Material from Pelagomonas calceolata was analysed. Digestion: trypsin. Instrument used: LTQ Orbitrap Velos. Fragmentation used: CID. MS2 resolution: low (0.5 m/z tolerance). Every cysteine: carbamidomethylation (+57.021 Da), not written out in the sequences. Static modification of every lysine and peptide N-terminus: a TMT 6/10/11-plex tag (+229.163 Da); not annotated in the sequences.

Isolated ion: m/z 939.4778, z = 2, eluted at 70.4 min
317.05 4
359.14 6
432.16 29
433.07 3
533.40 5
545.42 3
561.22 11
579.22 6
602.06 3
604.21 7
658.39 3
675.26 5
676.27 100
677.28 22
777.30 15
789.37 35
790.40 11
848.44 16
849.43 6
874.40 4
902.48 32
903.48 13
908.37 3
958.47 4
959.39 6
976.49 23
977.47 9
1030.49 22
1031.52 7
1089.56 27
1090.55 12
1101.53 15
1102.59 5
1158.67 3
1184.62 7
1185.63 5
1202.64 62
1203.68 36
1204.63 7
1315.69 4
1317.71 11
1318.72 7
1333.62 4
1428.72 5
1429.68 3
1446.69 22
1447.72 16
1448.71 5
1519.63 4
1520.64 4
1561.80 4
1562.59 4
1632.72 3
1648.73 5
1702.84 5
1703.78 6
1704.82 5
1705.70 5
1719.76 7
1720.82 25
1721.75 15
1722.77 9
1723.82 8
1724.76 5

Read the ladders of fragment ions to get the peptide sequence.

The precursor's neutral mass is 1876.941 Da, given m/z 939.4778 and charge 2+.

y ladder from the C-terminus, baseline water + proton = 19.018:
y? 359.14: +340.12 = a gap that this step does not resolve
y? 777.30: +418.16 = a gap that this step does not resolve
y? 848.44: +71.14 = A
y? 976.49: +128.05 = Q
y? 1089.56: +113.07 = L/I
y? 1202.64: +113.08 = L/I
y? 1317.71: +115.07 = D
y? 1446.69: +128.98 = E
y? 1561.80: +115.11 = D
Last y ion to whole peptide (MH+): 316.15 = S with the terminal +229.16

b series | from N-terminus | start H+ (1.007):
b1 317.05: +316.04 = S with the terminal +229.16
b2 432.16: +115.11 = D
b3 561.22: +129.06 = E
b5 789.37: +228.15 = a gap, perhaps D + L/I, or E + V, or M + P, or N + N
b6 902.48: +113.11 = L/I
b7 1030.49: +128.01 = Q
b8 1101.53: +71.04 = A
b10 1333.62: +232.09 = a gap, perhaps M + T
b? 1519.63: +186.01 = a gap, perhaps W, or A + D, or E + G, or S + V
b? 1632.72: +113.09 = L/I
b? 1703.78: +71.06 = A
The whole peptide (MH+ - H2O) lies 156.16 above the last b ion, matching R

That gives SDEDLLQA(232.09 Da)(186.01 Da)LAR; these steps do not settle the rest. L stands for leucine or isoleucine, which have the same mass.

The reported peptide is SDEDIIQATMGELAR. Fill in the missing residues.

The gap of 232.09 is TM, calculated 232.088.
The gap of 186.01 is GE, calculated 186.064.
Its calculated mass is 1876.940 Da, and the precursor gives 1876.941.

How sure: firm, 99%
Assignments: 317.05: b1+ | 359.14: y3+ | 432.16: b2+ | 433.07: b2+ iso1 | 533.40: a3+ | 561.22: b3+ | 676.27: b4+ or y6+ | 777.30: y7+ | 789.37: b5+ | 790.40: b5+ iso1 | 848.44: y8+ | 849.43: y8+ iso1 | 874.40: a6+ | 902.48: b6+ | 903.48: b6+ iso1 | 958.47: y9-H2O+ | 959.39: y9-NH3+ | 976.49: y9+ | 977.47: y9+ iso1 | 1030.49: b7+ | 1031.52: b7+ iso1 | 1089.56: y10+ | 1090.55: y10+ iso1 | 1101.53: b8+ | 1102.59: b8+ iso1 | 1202.64: y11+ | 1203.68: y11+ iso1 | 1315.69: b10-H2O+ | 1317.71: y12+ | 1318.72: y12+ iso1 | 1333.62: b10+ | 1428.72: y13-H2O+ | 1446.69: y13+ | 1447.72: y13+ iso1 | 1519.63: b12+ | 1520.64: b12+ iso1 | 1561.80: y14+ | 1632.72: b13+ | 1703.78: b14+ | 1704.82: b14+ iso1